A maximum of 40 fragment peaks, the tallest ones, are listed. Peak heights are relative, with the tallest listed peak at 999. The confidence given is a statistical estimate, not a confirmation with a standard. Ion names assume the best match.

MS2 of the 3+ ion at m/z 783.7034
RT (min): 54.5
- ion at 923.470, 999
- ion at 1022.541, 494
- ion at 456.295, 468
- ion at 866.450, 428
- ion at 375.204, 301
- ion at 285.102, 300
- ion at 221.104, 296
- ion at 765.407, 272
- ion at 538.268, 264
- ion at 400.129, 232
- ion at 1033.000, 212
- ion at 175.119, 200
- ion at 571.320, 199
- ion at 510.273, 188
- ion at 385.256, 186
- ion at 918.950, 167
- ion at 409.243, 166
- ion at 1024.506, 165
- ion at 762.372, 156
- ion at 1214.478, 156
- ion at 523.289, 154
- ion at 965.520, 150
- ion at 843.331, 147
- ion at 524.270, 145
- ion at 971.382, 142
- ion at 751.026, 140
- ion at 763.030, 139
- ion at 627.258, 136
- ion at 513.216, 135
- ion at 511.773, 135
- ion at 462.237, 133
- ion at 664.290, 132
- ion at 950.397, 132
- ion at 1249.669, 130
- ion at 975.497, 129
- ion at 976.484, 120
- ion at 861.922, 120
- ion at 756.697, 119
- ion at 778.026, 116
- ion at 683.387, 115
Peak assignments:
- y1 +R, 175.119
- y3 +PI, 385.256
- y4 +A, 456.295
- y5 +D, 571.320
- y6 +H[Carbamidomethyl], 765.407
- y7 +T, 866.450
- y8 +G, 923.470
- y8++, 462.237
- y9 +V, 1022.541
- y9++, 511.773
- y11 +NL, 1249.669
- y15++, 861.922
- y16++ +N, 918.950
- y17++ +L, 975.497
- y18++ +D, 1033.000
- b2 +M[Oxidation]H, 285.102
- b3 +D, 400.129
- b4 +L, 513.216
- b5 +N, 627.258
- b7 +TD, 843.331
- b8 +Q, 971.382
- b10 +EN, 1214.478
- b11++ +L, 664.290
- b2-CH4SO, 221.104
- p-CH4SO+++, 762.372
- p-NH3+++, 778.026
Proposed peptide: M[Oxidation]HDLNTDQENLVGTH[Carbamidomethyl]DAPIR, 85%
Modifications: oxidation on M1 and carbamidomethylation on H15; Theoretical neutral mass: 2348.0815 Da; Mass error: +2.9 ppm; Backbone bonds with an ion: 16 of 19; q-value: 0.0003; Protein match: Mitotic checkpoint protein BUB3 (BUB3, O43684); Location: 81-100; Observed mass: 2348.088 Da; Stretches of unproven order: M1-H2, T6-D7, P18-I19

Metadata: The sample was sourced from Homo sapiens. Sample details: material: anti-Flag immunoprecipitate from whole-cell lysate; extract: Flag affinity pull-down, SDS-PAGE gel bands. Enzymatic digestion was performed using trypsin. These are HCD spectra acquired on Q Exactive HF.